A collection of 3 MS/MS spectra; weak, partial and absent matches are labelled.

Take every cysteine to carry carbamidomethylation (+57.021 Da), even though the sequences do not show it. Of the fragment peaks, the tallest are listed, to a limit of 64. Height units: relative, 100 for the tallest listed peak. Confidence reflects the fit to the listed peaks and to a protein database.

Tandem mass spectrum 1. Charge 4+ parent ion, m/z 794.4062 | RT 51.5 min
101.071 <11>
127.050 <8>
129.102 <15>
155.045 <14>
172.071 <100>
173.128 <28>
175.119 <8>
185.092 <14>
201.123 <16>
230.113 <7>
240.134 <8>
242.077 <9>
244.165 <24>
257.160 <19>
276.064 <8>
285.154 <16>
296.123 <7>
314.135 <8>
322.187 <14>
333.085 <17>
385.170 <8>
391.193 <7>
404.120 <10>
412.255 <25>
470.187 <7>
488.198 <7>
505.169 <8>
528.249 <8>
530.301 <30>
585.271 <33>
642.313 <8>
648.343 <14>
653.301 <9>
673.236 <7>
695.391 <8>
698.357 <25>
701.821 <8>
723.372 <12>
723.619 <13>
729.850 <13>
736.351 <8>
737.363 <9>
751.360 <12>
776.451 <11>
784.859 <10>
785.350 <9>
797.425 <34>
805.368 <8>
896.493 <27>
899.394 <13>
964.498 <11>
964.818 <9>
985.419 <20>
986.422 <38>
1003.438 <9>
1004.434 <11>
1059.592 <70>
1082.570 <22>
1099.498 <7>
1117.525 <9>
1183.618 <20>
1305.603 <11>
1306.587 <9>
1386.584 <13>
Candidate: GNIPSEASGLYKGGEEPVTTQPSVGHAVPAPK, probability 60%
Peak annotations: b2 = 172.071; y11 = 1059.592; y11++ = 530.301; y4 = 412.255; y2 = 244.165; a3 = 257.160; b3 = 285.154; y1-H2O = 129.102; b2-NH3 = 155.045; y29++++ 13C = 723.619; y29++++ = 723.372; imm(Q) = 101.071; int(PSE) = 314.135; int(PSEA) = 385.170; int(PSE-H2O) = 296.123

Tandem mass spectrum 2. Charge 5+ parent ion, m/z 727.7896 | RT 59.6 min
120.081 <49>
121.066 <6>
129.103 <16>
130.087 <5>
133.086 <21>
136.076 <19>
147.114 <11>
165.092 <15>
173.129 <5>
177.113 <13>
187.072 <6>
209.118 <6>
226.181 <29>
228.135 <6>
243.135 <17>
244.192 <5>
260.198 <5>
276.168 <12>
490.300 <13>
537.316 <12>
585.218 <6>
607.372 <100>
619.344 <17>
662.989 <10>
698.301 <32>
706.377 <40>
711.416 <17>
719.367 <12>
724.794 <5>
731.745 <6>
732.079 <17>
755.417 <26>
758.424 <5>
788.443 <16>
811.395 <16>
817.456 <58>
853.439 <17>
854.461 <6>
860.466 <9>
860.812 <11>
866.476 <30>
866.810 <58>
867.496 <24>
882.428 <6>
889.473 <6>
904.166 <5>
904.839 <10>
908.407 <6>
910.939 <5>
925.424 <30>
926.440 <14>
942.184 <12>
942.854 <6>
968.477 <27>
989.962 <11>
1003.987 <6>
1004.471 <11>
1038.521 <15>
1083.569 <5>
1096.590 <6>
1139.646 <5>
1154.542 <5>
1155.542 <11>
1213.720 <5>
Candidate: (-17.03)-QDKDDIINIFSVASGHLYERFLRIMMLSVLK, probability 90%
Modifications: cyclisation to pyroglutamate on the N-terminus
Precursor mass error: +1.8 ppm
From protein: UDP-glucose:glycoprotein glucosyltransferase 1 (UGGT1, Q9NYU2)
Peak annotations: y22+++ 13C = 866.810; y21+++ = 817.456; imm(F) = 120.081; b6 = 698.301; y22+++ = 866.476; b8 = 925.424; y19+++ = 755.417; imm(Y) = 136.076; y1-H2O = 129.103; y20+++ = 788.443; b7 = 811.395; b9 = 1038.521; y24+++ = 942.184; y9-NH3++ = 537.316; y1 = 147.114; b8-NH3 = 908.407; b5 = 585.218; y18+++ = 731.745; y23+++ = 904.166; y2 = 260.198; y1-NH3 = 130.087

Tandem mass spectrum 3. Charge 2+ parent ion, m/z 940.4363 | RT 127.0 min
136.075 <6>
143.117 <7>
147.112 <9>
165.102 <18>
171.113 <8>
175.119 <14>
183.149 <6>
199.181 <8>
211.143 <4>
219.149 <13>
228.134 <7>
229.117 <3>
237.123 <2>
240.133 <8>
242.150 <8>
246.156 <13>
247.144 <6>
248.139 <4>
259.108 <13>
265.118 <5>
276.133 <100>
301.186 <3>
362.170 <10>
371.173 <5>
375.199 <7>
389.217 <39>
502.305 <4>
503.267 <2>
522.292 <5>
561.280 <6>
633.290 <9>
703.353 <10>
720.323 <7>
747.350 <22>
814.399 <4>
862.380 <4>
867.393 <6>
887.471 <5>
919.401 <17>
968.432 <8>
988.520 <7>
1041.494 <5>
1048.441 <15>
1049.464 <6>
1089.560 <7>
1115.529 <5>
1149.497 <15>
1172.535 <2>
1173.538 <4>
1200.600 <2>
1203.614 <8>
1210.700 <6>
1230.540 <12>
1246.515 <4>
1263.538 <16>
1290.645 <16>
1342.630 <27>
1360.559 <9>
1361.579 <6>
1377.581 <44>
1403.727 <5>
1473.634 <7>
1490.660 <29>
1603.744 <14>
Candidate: FQIINNTEGDWWEAR via the M+1 peak, probability 90%
Modifications: none
From protein: Tyrosine-protein kinase Yes (YES1, P07947)
Peak annotations: b2 = 276.133; y11 = 1377.581; b3 = 389.217; y12 = 1490.660; y5 = 747.350; y7 = 919.401; y10 = 1263.538; y9 = 1149.497; y8 = 1048.441; y1 = 175.119; y13 = 1603.744; y2 = 246.156; b2-NH3 = 259.108; y11-NH3 = 1360.559; int(QI) = 242.150; y12-NH3 = 1473.634; y3 = 375.199; int(IN) = 228.134; y4 = 561.280; a2 = 248.139; y6 = 862.380; b7-NH3 = 814.399; y10-NH3 = 1246.515; b4 = 502.305

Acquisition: Sample: Homo sapiens. Protease used: trypsin. MS/MS fragmentation: HCD.